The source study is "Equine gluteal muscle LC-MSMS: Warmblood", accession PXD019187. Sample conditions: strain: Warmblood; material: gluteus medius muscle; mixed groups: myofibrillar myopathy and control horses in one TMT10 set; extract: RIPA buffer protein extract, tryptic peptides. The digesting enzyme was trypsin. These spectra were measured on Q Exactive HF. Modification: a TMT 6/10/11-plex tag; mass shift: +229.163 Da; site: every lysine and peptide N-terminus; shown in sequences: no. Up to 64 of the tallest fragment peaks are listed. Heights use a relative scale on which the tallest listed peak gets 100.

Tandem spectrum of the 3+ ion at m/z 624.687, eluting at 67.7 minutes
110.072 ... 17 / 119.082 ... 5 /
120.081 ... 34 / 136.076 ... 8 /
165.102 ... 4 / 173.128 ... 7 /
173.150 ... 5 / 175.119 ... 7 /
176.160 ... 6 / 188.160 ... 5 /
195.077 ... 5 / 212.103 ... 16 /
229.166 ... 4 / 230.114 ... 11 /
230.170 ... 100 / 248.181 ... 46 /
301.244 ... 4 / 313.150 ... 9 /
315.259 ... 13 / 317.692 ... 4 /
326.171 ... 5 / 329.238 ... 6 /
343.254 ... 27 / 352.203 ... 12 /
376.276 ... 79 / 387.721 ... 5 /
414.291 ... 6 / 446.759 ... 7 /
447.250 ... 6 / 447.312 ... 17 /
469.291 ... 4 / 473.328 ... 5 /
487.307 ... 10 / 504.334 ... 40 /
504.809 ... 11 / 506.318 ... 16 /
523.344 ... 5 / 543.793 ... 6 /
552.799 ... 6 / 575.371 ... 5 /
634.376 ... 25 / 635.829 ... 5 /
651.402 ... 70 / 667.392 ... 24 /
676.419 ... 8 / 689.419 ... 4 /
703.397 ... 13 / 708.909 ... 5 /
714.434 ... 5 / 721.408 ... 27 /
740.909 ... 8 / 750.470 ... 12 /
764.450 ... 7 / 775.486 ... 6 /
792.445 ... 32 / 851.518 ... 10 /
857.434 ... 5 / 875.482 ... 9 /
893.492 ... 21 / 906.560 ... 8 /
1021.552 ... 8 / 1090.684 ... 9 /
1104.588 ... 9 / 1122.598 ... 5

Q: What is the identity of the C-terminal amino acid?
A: Lysine, K.

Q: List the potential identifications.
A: LYQSATQTVFQK (very strong, 99%)

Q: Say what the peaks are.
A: [(376.276, "y_1"), (504.334, "y_2"), (651.402, "y_3"), (750.470, "y_4"), (851.518, "y_5"), (343.254, "b_1"), (506.318, "b_2"), (634.376, "b_3"), (721.408, "b_4"), (792.445, "b_5"), (893.492, "b_6"), (1021.552, "b_7"), (1122.598, "b_8"), (487.307, "y_2-NH3"), (317.692, "y_3-NH3²⁺"), (703.397, "b_4-H2O"), (875.482, "b_6-H2O"), (1104.588, "b_8-H2O"), (315.259, "a_1"), (764.450, "a_5"), (212.103, "int TQ-H2O"), (230.114, "int TQ"), (120.081, "imm(F)"), (136.076, "imm(Y)"), (230.170, "intact tag")]

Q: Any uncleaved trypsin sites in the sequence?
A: None were missed.

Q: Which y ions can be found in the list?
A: y1, y2, y3, y4 and y5.

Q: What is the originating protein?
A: Geranylgeranyl transferase type-2 subunit alpha (RABGGTA, F6WEB8), residues 27 to 38.

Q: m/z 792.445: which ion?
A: Ion: b_5. m/z: 792.445. Corresponds to the first 5 residues (LYQSA), charge 1+.